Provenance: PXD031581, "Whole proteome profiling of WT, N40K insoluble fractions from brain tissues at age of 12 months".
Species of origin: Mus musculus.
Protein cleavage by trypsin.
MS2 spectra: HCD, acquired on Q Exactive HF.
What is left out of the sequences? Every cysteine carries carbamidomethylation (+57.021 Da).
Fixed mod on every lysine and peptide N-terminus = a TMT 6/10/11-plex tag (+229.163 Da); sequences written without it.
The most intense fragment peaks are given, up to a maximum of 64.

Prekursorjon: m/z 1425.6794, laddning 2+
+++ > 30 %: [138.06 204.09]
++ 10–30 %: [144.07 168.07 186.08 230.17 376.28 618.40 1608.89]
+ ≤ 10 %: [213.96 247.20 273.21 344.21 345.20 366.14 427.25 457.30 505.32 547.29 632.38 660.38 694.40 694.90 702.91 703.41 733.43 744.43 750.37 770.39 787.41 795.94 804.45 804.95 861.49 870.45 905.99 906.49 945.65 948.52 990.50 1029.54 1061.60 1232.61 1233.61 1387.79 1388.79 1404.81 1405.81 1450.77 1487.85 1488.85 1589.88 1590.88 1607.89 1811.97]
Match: NISQDLEK with an N-glycan of about 1445 Da, composition not settled, taking the precursor as the M+1 isotope peak
Confidence: 90%
Observed mass: 2849.344 Da
Marked peaks:
ion	m/z
oxonium HexNAc fragment	138.06
oxonium HexNAc fragment	144.07
oxonium HexNAc-2H2O	168.07
oxonium HexNAc-H2O	186.08
oxonium HexNAc	204.09
whole tag	230.17
b1	344.21
oxonium HexHexNAc	366.14
y1	376.28
b2	457.30
y2	505.32
y3	618.40
Y0^2+	702.91
Y0^2+ isotope	703.41
y4	733.43
b5-17	770.39
b5	787.41
Y1^2+	804.45
Y1^2+ isotope	804.95
y5	861.49
Y2^2+	905.99
Y2^2+ isotope	906.49
y6	948.52
b7	1029.54
y7	1061.60
Y0	1404.81
Y0 isotope	1405.81
Y1	1607.89
Y1 isotope	1608.89